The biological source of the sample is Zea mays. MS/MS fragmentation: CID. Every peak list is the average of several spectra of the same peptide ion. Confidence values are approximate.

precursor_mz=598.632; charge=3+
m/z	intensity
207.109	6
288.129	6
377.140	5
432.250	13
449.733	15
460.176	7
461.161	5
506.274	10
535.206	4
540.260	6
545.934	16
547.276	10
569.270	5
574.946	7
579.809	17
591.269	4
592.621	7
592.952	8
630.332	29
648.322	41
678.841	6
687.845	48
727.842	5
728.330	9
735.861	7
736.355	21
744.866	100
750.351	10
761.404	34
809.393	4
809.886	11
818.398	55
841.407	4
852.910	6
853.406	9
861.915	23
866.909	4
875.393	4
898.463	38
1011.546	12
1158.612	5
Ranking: {"ASFNDTFIHITDLSGR": 0.99}
Molecular formula: C79H120N22O26 | Residues the ladder does not order: L13-R16
What each peak is: 288.129 b3-18, 377.140 FND internal, 432.250 y4, 449.733 y8^2+, 506.274 y9^2+, 535.206 b5, 545.934 y14^3+, 547.276 y5, 574.946 y15^3+, 579.809 y10^2+, 592.621 parent-18^3+, 592.952 parent-17^3+, 630.332 y11^2+, 648.322 y6, 678.841 y12-18^2+, 687.845 y12^2+, 735.861 y13-18^2+, 736.355 y13-17^2+, 744.866 y13^2+, 761.404 y7, 809.393 y14-18^2+, 809.886 y14-17^2+, 818.398 y14^2+, 852.910 y15-18^2+, 853.406 y15-17^2+, 861.915 y15^2+, 898.463 y8, 1011.546 y9, 1158.612 y10